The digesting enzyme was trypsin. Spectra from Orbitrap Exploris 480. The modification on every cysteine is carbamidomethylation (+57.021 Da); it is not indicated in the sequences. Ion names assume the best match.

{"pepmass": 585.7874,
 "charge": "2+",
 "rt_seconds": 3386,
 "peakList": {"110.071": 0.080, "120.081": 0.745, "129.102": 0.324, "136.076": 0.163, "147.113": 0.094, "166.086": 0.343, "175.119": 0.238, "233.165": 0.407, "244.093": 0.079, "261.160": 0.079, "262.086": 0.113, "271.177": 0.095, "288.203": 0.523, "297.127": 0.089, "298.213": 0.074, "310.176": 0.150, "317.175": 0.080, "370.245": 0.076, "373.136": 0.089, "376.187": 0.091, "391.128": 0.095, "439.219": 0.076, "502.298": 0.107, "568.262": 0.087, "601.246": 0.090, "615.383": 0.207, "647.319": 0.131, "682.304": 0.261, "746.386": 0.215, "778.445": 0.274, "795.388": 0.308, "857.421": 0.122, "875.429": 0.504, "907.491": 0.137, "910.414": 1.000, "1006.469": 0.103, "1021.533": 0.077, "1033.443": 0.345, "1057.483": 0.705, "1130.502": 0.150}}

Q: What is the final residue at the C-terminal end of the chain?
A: Residue: lysine (K).

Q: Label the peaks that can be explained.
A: y7 910.41 | imm(F) 120.08 | y8 1057.48 | a2 233.17 | y1-H2O 129.10 | y6 795.39 | y5 682.30 | imm(Y) 136.08 | y2 310.18 | y1 147.11 | b3 376.19 | internal NEE 373.14 | y4 568.26 | b2 261.16 | internal NE 244.09 | y3 439.22

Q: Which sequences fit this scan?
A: {"IFDINEEYK": "99%"}
Probable second peptide in the scan: M[+15.9949]NEYLVDIR, charge 2, m/z 584.79; its peaks: y1 175.12 | b2 262.09 | y2 288.20 | b3 391.13 | y4 502.30 | y5 615.38 | y6 778.45 | y7 907.49 | y8 1021.53